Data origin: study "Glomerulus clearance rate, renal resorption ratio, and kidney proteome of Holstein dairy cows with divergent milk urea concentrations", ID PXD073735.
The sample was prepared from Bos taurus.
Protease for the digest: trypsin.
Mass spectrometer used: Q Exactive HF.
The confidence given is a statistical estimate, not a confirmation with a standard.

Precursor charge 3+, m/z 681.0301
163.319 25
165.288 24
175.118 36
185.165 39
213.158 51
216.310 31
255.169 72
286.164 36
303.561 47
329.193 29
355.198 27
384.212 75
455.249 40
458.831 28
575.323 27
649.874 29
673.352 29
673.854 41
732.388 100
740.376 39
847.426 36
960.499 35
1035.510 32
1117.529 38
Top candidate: (+27.99)-LLEAQIATGGVIDPVHSHR
Assignment confidence: tentative
Peaks accounted for:
163.319 25 ?
165.288 24 ?
175.118 36 y1+
185.165 39 int VI-CO
213.158 51 int VI
216.310 31 ?
255.169 72 b2+
286.164 36 ?
303.561 47 ?
329.193 29 ?
355.198 27 ?
384.212 75 b3+
455.249 40 b4+
458.831 28 ?
575.323 27 ?
649.874 29 ?
673.352 29 y13++
673.854 41 y13++ isotope
732.388 100 y6+
740.376 39 ?
847.426 36 ?
960.499 35 y8+
1035.510 32 ?
1117.529 38 ?